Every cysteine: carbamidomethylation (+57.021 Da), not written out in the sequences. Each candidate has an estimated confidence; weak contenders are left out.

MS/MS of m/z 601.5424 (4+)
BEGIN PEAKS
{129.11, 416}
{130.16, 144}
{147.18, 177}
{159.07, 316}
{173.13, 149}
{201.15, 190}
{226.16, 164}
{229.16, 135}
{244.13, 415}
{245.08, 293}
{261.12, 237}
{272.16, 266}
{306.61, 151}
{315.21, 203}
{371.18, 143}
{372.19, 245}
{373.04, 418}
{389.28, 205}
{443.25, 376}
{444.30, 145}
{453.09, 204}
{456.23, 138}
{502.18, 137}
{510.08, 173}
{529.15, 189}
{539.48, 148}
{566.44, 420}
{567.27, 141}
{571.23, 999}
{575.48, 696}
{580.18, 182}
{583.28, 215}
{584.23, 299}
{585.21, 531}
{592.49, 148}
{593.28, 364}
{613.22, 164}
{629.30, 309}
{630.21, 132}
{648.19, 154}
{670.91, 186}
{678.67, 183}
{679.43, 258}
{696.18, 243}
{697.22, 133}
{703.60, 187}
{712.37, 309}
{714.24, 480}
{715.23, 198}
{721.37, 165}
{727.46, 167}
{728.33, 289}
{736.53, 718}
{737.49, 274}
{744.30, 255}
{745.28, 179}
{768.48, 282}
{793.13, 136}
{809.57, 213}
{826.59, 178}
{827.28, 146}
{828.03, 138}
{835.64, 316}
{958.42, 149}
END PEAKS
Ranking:
1. TRQENDM[Oxidation]VDSGPQWEAVLRR - 55%
2. ATALEPEDQDLWEEEGVLMVK as its M+1 isotope - 20%
The evidence is split between these peptides.
Peak identities (best match): W immonium = 159.07, b5++ = 315.21, b6++ = 373.04, y15+++ = 592.49, b5+ = 629.30, b5+ iso1 = 630.21, b6+ = 744.30

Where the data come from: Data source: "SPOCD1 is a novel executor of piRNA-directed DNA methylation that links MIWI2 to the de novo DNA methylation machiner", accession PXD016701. The sample was prepared from Mus musculus. Recorded for this sample: material: foetal testis; time: embryonic day 16.5; genotype: Spocd1 HA-tagged (Spocd1HA/+); treatment: benzonase; extract: anti-HA immunoprecipitation. The digesting enzyme was trypsin. Spectra from Orbitrap Fusion Lumos, fragmentation method HCD. Expect fragment mass errors of up to 0.5 m/z.